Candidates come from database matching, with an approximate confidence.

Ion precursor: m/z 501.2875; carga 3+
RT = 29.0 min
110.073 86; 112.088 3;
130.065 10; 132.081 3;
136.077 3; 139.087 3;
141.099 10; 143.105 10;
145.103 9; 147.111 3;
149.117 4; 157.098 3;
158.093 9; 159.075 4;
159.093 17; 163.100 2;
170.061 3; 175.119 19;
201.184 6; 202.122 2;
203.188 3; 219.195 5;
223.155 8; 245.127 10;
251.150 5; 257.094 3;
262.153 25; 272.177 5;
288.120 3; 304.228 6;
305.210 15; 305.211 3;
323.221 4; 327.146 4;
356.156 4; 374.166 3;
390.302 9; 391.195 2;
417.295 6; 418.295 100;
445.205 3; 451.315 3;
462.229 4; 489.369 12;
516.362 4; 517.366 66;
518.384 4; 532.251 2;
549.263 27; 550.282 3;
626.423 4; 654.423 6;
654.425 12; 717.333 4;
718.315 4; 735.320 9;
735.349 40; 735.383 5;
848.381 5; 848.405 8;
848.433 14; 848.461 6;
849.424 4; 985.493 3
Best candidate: (itraq8)-LVHLWSAESR
Estimated confidence: 99%
Calculated monoisotopic mass: 1500.8356 Da | Precursor mass error: +3.4 ppm | Bonds covered: 9 of 9 | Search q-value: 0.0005 | Source protein: EMAP like 2 (EML2, A0ABI8AKQ9) | Residues: 600-609 | Species: Felis catus | Observed mass: 1500.841 Da | Order not fixed by the main ion series: none
Peak identities: {"immonium H": 110.073, "immonium R-NH3": 112.088, "y1-NH3": 158.093, "int(SA)": 159.075, "immonium W": 159.093, "y1": 175.119, "int(HL-CO)": 223.155, "y2-NH3": 245.127, "int(HL)": 251.150, "y2": 262.153, "int(SAE)": 288.120, "whole tag": 305.211, "y3-NH3": 374.166, "a1": 390.302, "y3": 391.195, "b1": 418.295, "y4-NH3": 445.205, "y4": 462.229, "a2": 489.369, "b2": 517.366, "y5": 549.263, "a3": 626.423, "b3": 654.425, "y6-H2O": 717.333, "y6-NH3": 718.315, "y6": 735.349, "y7": 848.433, "y8": 985.493}

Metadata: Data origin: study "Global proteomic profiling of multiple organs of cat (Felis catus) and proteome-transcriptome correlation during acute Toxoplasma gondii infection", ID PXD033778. Sample: Felis catus. Recorded for this sample: time: 7 days post-infection. The enzyme used for digestion was trypsin. Source instrument: TripleTOF 5600.